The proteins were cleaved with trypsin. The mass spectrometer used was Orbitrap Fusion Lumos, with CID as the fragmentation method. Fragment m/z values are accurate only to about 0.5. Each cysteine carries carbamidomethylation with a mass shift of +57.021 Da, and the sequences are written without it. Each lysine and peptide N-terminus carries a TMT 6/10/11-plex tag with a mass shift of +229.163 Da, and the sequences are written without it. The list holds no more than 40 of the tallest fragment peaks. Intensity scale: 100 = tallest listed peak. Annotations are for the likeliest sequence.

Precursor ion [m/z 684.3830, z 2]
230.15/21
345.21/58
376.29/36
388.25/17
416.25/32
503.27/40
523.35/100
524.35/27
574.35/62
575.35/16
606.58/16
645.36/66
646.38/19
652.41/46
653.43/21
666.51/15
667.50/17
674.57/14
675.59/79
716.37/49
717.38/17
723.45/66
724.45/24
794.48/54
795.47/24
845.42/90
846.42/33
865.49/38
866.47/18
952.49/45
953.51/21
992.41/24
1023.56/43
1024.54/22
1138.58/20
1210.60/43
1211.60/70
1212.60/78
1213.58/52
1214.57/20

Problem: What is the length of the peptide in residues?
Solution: Its length is 9 residues.

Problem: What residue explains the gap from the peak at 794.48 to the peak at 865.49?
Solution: For a gap of 71.01, the match is alanine (A), with residue mass 71.04.

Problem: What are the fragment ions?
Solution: 376.29 y1 +K | 523.35 y2 +F | 652.41 y3 +E | 723.45 y4 +A | 794.48 y5 +A | 865.49 y6 +A | 952.49 y7 +S | 1023.56 y8 +A | 345.21 b1 +D | 416.25 b2 +A | 503.27 b3 +S | 574.35 b4 +A | 645.36 b5 +A | 716.37 b6 +A | 845.42 b7 +E | 992.41 b8 +F | 388.25 a2 | 675.59 precursor-H2O²⁺ | 524.35 y2 iso1 | 575.35 b4 iso1 | 646.38 b5 iso1 | 653.43 y3 iso1 | 717.38 b6 iso1 | 724.45 y4 iso1 | 795.47 y5 iso1 | 846.42 b7 iso1 | 866.47 y6 iso1 | 953.51 y7 iso1 | 1024.54 y8 iso1

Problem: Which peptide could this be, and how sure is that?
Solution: DASAAAEFK - 0.99

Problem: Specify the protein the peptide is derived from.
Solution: Rubrerythrin (Synpcc7942_1649, Q31MP0), residues 115 to 123.

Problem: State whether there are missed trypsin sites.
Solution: None present.

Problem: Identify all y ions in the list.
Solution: y1, y2, y3, y4, y5, y6, y7 and y8.

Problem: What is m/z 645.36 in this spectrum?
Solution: m/z 645.36 = b5; the first 5 residues (DASAA), charge 1+.